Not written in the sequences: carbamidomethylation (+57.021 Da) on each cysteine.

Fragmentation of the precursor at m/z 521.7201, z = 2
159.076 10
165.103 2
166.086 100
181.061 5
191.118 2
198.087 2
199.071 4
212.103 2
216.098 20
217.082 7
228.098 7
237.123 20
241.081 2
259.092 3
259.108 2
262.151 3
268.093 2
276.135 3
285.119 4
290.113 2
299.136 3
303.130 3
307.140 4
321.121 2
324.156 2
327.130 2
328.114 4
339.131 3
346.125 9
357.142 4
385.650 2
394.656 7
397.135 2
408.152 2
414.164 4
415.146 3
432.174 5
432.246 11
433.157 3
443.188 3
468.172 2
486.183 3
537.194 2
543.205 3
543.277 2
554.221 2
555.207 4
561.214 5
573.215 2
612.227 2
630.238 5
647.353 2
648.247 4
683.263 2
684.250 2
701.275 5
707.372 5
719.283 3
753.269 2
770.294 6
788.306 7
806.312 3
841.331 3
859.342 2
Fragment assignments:
| m/z | ion |
|---|---|
| 159.076 | internal-SA |
| 166.086 | y1 |
| 198.087 | b2-18 |
| 199.071 | b2-17 |
| 216.098 | b2 |
| 217.082 | internal-SE |
| 237.123 | y2 |
| 241.081 | internal-EE-18 |
| 259.092 | internal-EE |
| 285.119 | b3-18 |
| 303.130 | b3 |
| 324.156 | y3 |
| 328.114 | internal-SEE-18 |
| 346.125 | internal-SEE |
| 414.164 | b4-18 |
| 415.146 | b4-17 |
| 432.174 | b4 |
| 433.157 | internal-SEES |
| 543.205 | b5-18 |
| 561.214 | b5 |
| 630.238 | b6-18 |
| 648.247 | b6 |
| 701.275 | b7-18 |
| 719.283 | b7 |
| 788.306 | b8-18 |
| 806.312 | b8 |
| 859.342 | b9-18 |
First choice: SQSEESASAF
Conf.: firm, 99%
Modifications: none
Formula: C42H63N11O20
Calculated monoisotopic mass: 1041.4251 Da
Share of listed intensity explained: 67%
Bonds covered: 8 of 9
Protein: Double-strand break repair protein MRE11 (MRE11, P49959)
Position in protein: 531-540
Precursor neutral mass: 1041.426 Da
Cleavage: one end was not made by the enzyme
Stretches of unproven order: S1-Q2

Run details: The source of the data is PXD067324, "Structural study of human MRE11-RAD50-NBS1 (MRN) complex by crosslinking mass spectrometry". Source species: Homo sapiens. The sample: material: purified recombinant MRN complex with ATM and DNA; strain: Expi293F (expression host); treatment: BS3 crosslinking with 80 bp dsDNA, ATP and ATM; extract: in-gel trypsin digest. Digestion protease: trypsin. Instrument | Orbitrap Exploris 480. The peak lists were processed by MaxQuant, which moves fragments of known charge to their 1+ m/z.